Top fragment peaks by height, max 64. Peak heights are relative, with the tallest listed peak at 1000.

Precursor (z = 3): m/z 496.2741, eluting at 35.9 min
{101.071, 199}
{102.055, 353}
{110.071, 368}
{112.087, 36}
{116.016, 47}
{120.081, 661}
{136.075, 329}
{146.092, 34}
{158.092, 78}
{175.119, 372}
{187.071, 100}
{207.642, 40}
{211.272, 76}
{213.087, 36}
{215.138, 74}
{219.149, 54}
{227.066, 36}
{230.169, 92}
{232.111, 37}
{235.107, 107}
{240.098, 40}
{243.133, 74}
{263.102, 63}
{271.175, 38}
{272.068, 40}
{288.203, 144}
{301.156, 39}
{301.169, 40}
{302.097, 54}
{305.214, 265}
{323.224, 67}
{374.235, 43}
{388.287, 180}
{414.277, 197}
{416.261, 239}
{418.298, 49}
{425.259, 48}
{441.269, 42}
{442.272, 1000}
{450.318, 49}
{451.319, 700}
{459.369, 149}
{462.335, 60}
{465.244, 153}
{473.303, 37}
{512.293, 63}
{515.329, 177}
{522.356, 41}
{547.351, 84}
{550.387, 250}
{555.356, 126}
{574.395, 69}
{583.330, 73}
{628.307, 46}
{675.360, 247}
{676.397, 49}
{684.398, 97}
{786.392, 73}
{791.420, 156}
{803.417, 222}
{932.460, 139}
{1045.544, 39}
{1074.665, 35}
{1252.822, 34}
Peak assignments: y1+ 175.119, y2+ 288.203, y3+ 416.261, y4+ 515.329, y5+ 675.360, y6+ 803.417, y7+ 932.460, y8+ 1045.544, b1+ 442.272, b2+ 555.356, b3+ 684.398, y1-NH3+ 158.092, y2-NH3+ 271.175, y6-NH3+ 786.392, a1+ 414.277, imm. Q 101.071, imm. E 102.055, imm. H 110.071, imm. R-NH3 112.087, intact tag 305.214
Putative peptide: (tmtpro)-HLEQC(cam)VQLR
ID confidence: confident
Modifications: a TMTpro tag on the N-terminus and carbamidomethylation on C5
Molecular formula: C57[13C]7H108N18[15N]2O18S
Precursor error: -2.8 ppm
Intensity explained: 49%
Backbone bonds with an ion: 8 of 8
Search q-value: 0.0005
Source protein: Triple functional domain protein (TRIO, O75962)
Order not fixed by the main ion series: none

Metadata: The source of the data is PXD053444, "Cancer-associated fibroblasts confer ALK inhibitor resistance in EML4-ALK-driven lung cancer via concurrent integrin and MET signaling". The sample analysed here came from Homo sapiens. The sample: run type: fraction series; extract: whole proteome (no phospho-enrichment); tmt channels: vehicle (DMSO) or ALK inhibitor (AL1), monoculture or coculture with fibroblasts, 4 replicates each; fraction: 11. The enzyme used for digestion was trypsin. Data were collected with HCD fragmentation on Q Exactive.